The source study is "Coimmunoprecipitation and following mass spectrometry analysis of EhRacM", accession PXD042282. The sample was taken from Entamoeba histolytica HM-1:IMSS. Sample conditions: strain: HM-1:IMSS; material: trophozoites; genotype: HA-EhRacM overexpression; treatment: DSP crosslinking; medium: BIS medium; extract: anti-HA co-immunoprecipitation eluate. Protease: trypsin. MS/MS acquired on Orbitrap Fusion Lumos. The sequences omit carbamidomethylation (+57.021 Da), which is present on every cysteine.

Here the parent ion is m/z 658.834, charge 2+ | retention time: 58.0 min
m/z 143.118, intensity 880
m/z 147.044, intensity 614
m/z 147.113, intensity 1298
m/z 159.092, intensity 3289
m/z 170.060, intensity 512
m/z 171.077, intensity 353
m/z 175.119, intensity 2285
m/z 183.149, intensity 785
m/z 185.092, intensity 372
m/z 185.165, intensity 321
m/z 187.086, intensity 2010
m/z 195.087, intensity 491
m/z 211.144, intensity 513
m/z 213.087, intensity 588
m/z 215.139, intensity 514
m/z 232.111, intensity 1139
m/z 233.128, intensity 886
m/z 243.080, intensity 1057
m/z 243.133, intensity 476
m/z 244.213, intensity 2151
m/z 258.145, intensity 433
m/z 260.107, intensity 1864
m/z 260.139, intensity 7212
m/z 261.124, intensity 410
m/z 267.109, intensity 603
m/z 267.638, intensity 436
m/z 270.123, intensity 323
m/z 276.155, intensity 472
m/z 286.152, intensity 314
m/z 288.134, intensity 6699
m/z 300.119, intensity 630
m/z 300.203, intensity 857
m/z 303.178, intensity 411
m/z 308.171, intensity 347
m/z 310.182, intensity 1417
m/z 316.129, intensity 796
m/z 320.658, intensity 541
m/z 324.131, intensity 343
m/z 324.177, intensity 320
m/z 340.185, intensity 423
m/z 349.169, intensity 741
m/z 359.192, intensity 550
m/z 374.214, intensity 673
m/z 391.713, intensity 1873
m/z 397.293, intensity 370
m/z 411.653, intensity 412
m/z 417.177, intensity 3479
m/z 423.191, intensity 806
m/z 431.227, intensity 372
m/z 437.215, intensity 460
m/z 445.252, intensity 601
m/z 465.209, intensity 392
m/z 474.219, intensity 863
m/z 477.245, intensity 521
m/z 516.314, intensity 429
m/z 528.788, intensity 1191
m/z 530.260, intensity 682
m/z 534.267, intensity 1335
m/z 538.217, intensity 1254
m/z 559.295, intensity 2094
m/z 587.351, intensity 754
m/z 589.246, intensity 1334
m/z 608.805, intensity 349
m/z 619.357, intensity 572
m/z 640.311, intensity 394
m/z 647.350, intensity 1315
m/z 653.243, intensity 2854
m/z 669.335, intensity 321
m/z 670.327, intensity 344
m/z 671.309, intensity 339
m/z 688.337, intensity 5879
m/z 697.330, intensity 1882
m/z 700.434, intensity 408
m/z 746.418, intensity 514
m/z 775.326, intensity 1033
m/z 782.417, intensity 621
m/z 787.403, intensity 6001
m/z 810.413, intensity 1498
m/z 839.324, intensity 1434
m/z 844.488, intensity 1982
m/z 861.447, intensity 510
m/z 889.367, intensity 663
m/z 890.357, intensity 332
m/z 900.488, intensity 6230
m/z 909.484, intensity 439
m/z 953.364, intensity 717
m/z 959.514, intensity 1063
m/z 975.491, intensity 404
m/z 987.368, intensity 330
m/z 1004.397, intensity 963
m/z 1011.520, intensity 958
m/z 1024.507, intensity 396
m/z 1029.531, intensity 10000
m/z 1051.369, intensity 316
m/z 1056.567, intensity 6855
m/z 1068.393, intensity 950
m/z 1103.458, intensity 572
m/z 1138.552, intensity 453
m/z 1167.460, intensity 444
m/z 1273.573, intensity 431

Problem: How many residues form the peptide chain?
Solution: 11 residues in total.

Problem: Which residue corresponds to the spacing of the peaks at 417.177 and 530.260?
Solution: gap=113.083; residue=leucine or isoleucine (L/I); residue mass=113.084

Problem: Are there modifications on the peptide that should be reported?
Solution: Nope.

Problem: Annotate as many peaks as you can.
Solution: imm. W (159.092); y1 (175.119); int EL-CO (215.139); int EL (243.133); a2 (260.139); b2-H2O (270.123); y2-NH3 (286.152); b2 (288.134); y2 (303.178); int WE (316.129); y3 (374.214); b3 (417.177); y4 (445.252); b4 (530.260); y5 (559.295); y6-H2O (670.327); y6-NH3 (671.309); y6 (688.337); y7 (787.403); y8 (900.488); y9-H2O (1011.520); y9 (1029.531)

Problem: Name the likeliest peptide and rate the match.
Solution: TWELVENAAQR
Estimated confidence: confident, 99%

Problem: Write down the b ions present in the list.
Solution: b2, b3 and b4.

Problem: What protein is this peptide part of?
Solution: Ras guanine nucleotide exchange factor, putative (EHI_092420, C4LV04), residues 337 to 347.